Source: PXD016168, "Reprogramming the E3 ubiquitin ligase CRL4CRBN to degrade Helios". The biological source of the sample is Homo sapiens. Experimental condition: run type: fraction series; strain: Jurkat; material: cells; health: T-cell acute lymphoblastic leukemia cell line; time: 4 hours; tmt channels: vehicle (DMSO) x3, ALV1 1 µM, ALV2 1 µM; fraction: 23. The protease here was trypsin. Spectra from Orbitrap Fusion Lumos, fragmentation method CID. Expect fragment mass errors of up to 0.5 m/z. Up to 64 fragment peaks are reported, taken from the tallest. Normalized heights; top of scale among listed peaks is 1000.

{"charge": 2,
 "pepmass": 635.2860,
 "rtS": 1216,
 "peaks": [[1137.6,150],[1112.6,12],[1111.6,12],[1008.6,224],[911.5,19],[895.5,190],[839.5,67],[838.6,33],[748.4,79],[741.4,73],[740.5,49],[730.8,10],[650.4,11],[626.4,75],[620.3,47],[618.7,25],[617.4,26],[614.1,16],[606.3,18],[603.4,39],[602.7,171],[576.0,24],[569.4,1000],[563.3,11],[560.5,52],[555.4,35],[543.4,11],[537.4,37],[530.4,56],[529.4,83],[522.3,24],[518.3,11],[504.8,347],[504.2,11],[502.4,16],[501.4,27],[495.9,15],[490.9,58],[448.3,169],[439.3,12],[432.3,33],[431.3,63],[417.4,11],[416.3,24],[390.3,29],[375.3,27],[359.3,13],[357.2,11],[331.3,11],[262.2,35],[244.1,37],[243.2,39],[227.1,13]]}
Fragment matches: 262.2: y2, 375.3: y3, 522.3: y4, 620.3: b3, 626.4: parent-H2O²⁺, 748.4: b4, 895.5: b5, 1008.6: b6, 1137.6: b7
Potential peptides:
1. [+229.1629]-TC[+57.0215]EQM[+15.9949]LEN: 0.99
Chemical formula: C47[13C]4H85N12[15N]O20S2
Calculated mass: 1268.5580 Da
Precursor neutral mass: 1268.557 Da
Order not fixed by the main ion series: T1-E3